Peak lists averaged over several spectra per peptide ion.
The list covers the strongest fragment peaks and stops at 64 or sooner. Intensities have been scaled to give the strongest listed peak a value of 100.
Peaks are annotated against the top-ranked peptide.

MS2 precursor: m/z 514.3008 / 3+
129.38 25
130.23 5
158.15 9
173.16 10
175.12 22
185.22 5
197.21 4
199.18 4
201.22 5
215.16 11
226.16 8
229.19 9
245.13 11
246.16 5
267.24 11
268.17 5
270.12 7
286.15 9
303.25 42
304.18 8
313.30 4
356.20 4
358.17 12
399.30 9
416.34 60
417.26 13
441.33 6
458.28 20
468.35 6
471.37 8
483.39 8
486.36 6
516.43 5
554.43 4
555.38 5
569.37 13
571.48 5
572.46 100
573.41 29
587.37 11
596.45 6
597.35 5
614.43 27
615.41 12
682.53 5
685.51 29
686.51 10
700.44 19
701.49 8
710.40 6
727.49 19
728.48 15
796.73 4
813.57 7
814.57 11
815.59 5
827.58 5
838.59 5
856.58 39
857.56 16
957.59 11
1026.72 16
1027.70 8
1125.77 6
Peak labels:
y1 +R 175.12
y3 +GA 303.25
y4 +L 416.34
y6 +GV 572.46
y7 +L 685.51
y8 +E 814.57
b2 +KP 226.16
b3 +S 313.30
b5 +IG 483.39
b6 +M 614.43
b7 +L 727.49
b8 +E 856.58
b10 +LG 1026.72
b11 +V 1125.77
y1-NH3 158.15
y2-NH3 229.19
y6-NH3 555.38
b6-H2O 596.45
b8-H2O 838.59
y4 isotope 417.26
y6 isotope 573.41
b6 isotope 615.41
y7 isotope 686.51
y8 isotope 815.59
b8 isotope 857.56
b10 isotope 1027.70
Peptide: KPSIGMLELGVLGAR
Estimated confidence: 99%
Modifications: none | Formula: C68H121N19O19S | Monoisotopic mass: 1539.8807 Da | Cleavages seen: 11 of 14

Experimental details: The sample was obtained from Zea mays. For these spectra the fragmentation method was HCD. MS2 resolution: low (0.5 m/z tolerance).